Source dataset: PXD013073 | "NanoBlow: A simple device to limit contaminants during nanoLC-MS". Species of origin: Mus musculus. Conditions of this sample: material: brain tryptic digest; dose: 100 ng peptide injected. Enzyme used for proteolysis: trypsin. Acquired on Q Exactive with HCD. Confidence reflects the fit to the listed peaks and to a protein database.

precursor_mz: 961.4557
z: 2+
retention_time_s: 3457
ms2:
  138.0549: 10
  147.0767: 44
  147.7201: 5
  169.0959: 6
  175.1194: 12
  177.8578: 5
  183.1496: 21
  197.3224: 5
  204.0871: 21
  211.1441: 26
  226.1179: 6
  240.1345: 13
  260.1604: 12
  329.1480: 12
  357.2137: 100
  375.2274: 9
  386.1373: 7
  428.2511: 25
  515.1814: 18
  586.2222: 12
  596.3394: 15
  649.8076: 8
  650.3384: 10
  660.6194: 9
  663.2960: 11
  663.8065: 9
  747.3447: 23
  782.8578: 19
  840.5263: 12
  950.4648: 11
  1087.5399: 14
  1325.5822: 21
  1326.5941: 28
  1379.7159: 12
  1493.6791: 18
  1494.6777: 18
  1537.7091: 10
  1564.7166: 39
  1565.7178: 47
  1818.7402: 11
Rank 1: WLNVHYHC(cam)SGAPAAPLQ picked at isotope +1 [0.60]
Labelled peaks:
147.0767 → y1
169.0959 → AP internal
183.1496 → PL-CO internal
211.1441 → PL internal
226.1179 → GAP internal
240.1345 → APA internal
260.1604 → y2
357.2137 → y3
428.2511 → y4
596.3394 → y6
650.3384 → b5
663.2960 → b11^2+
747.3447 → b13^2+
782.8578 → b14^2+
950.4648 → b7
1325.5822 → b11
1326.5941 → b11 isotope
1493.6791 → b13
1494.6777 → b13 isotope
1564.7166 → b14
1565.7178 → b14 isotope